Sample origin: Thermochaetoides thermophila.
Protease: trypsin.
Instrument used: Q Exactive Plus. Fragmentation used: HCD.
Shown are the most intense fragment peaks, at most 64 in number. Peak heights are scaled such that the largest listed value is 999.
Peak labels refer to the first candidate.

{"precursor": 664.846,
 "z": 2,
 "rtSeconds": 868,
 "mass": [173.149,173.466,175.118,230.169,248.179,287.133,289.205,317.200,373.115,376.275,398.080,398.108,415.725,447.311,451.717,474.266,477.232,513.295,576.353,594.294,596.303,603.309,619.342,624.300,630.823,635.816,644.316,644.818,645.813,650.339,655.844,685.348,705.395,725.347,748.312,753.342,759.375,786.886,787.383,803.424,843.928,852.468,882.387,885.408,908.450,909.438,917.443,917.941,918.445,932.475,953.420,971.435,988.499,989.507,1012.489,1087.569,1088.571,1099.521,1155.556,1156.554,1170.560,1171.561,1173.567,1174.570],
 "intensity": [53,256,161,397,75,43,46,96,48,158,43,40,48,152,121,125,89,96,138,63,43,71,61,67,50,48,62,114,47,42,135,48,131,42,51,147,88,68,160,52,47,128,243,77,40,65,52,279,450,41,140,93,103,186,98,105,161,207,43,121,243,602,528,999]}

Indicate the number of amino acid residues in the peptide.
Length: 7 residues.

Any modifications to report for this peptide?
Yes. What should be reported: a TMT 6/10/11-plex tag on the N-terminus, carbamidomethylation on C2 and a TMT 6/10/11-plex tag on K7.

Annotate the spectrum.
376.275 = y1 +K(tmt), 447.311 = y2 +A, 576.353 = y3 +E, 705.395 = y4 +E, 852.468 = y5 +F, 1012.489 = y6 +C(cam), 317.200 = b1 +(tmt)-S, 477.232 = b2 +C(cam), 624.300 = b3 +F, 753.342 = b4 +E, 882.387 = b5 +E, 953.420 = b6 +A, 289.205 = a1, 596.303 = a3, 725.347 = a4, 655.844 = precursor-H2O++, 230.169 = intact tag

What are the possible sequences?
(tmt)-SC(cam)FEEAK(tmt)
Match confidence: very high
Probable second peptide in the scan: (tmt)-GSRPC(cam)DVGGATVEGLER (3+), giving 175.118 = y1, 474.266 = y4, 603.309 = y5, 803.424 = y7, 988.499 = y10, 1087.569 = y11